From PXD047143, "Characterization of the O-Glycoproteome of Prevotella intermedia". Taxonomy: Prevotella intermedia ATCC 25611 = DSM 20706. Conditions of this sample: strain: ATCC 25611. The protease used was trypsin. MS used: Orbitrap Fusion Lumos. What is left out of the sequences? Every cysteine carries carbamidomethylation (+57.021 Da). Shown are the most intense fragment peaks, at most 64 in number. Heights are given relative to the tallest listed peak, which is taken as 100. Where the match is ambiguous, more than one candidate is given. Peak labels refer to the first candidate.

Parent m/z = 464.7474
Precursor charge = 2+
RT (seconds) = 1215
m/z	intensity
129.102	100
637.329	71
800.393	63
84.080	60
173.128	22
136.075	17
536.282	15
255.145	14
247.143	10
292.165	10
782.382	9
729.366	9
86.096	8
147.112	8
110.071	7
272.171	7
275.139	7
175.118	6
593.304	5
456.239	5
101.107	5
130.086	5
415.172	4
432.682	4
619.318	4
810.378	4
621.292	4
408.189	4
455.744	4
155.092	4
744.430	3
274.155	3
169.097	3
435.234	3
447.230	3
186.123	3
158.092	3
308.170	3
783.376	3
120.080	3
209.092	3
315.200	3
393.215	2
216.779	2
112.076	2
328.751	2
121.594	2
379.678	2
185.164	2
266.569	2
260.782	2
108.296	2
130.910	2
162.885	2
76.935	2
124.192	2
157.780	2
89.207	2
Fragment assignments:
175.118,y1 +R
272.171,y2 +P
435.234,y3 +Y
536.282,y4 +T
637.329,y5 +T
800.393,y6 +Y
292.165,b2 +KY
393.215,b3 +T
158.092,y1-NH3
255.145,y2-NH3
619.318,y5-H2O
782.382,y6-H2O
274.155,b2-H2O
275.139,b2-NH3
101.107,a1
455.744,parent-H2O++
456.239,parent-NH3++
84.080,Imm-K-NH3
136.075,Imm-Y
Leading candidate: KYTTYPR
Confidence: almost certain, 99%
Calculated monoisotopic mass: 927.4814 Da
Mass error: -1.3 ppm
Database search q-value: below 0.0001
Precursor neutral mass: 927.480 Da